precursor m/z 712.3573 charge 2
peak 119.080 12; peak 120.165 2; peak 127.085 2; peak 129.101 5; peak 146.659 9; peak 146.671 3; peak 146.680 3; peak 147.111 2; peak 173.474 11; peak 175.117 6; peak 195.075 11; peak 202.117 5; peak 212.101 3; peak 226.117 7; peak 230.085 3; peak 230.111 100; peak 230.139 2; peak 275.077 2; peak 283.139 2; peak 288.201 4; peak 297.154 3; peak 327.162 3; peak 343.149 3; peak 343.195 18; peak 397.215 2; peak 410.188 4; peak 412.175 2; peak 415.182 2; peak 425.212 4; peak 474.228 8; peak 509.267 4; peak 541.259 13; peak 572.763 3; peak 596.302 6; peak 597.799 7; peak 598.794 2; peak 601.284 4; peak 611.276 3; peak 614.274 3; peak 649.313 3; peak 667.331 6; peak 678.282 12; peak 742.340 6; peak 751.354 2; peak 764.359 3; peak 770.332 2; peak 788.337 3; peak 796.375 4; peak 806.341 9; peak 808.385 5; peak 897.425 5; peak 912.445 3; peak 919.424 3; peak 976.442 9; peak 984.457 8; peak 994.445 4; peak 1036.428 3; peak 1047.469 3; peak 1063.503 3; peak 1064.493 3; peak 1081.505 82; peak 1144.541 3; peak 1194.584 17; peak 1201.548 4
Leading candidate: TQLPSTEASSQFK, probability 0.99
Mods: none
Elemental formula: C61H98N16O23
Calculated monoisotopic mass: 1422.6991 Da
Intensity explained: 60%
Backbone bonds with an ion: 9 of 12
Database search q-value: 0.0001
Taxon: Labeo rohita
Neutral mass: 1422.700 Da
Fragment ions: 230.111 b2, 1081.505 y10, 343.195 b3, 1194.584 y11, 541.259 y10(2+), 984.457 y9, 597.799 y11(2+), 667.331 y6, 596.302 y5, 897.425 y8, 129.101 y1-H2O, 202.117 a2, 509.267 y4, 796.375 y7, 1064.493 y10-NH3, 212.101 b2-H2O, 1063.503 y10-H2O, 147.111 y1, 415.182 internal-PSTE

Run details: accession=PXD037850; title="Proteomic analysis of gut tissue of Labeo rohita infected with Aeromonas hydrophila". Species sampled: Labeo rohita. Sample conditions: material: intestine tissue; treatment: vehicle (PBS injection); time: 48 hours post infection. The digesting enzyme was trypsin. Tandem mass spectra were obtained on Orbitrap Fusion by means of HCD fragmentation.